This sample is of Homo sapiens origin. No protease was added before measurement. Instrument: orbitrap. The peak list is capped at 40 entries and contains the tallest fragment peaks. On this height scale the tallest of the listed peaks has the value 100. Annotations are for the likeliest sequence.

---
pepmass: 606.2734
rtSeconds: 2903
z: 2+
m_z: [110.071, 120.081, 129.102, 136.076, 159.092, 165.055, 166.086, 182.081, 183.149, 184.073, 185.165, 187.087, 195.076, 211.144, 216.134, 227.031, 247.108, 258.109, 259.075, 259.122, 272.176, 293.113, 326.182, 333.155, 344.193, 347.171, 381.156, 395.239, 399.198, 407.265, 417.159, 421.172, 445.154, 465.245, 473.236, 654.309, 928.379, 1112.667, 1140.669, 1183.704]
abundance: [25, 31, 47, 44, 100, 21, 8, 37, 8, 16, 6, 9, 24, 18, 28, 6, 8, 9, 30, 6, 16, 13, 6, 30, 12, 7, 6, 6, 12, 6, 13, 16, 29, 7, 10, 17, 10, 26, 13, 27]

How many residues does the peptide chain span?
Peptide length = 9 residues.

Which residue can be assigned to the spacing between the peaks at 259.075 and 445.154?
The gap equals 186.079 and corresponds to tryptophan (W), which has a residue mass of 186.079.

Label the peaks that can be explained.
182.081 (y1), 654.309 (y5), 259.075 (b2), 445.154 (b3), 293.113 (y2-H2O), 421.172 (y3-H2O), 195.076 (b2-CH4SO), 381.156 (b3-CH4SO), 417.159 (a3), 326.182 (internal SKQ-H2O), 344.193 (internal SKQ), 473.236 (internal SKQE), 136.076 (imm(Y)), 159.092 (imm(W))

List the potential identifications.
[-17.0265]-QM[+15.9949]WISKQEY
Reliability: high, 99%

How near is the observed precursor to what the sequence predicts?
With a calculated m/z of 606.2737, the error comes to -0.5 ppm.

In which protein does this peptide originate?
Actin, cytoplasmic 2 (ACTG1, P63261), residues 354 to 362 (shared; other genes: 11).

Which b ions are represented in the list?
b2 and b3.

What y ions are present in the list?
y1 and y5.